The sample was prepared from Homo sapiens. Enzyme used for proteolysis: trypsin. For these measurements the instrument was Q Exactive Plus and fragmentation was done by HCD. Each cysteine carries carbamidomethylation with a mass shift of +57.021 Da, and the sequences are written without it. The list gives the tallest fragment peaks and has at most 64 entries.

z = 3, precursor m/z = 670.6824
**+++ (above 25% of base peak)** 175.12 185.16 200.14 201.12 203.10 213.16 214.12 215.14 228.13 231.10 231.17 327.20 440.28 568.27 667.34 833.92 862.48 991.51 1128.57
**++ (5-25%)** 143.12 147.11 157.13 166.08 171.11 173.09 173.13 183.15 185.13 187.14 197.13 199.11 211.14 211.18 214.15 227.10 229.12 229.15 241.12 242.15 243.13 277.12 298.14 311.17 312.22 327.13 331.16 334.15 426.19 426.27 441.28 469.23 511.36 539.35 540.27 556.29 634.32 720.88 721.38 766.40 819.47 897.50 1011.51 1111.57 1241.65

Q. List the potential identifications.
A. TEIPEAQIHEGFQELLR
Match confidence: 99%

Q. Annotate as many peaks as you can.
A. 175.12: y1+; 862.48: y7+; 991.51: y8+; 1128.57: y9+; 1241.65: y10+; 720.88: y12++; 833.92: y14++; 556.29: y14+++; 231.10: b2+; 203.10: a2+; 298.14: internal PEA; 469.23: internal EIPE; 721.38: y12++ iso1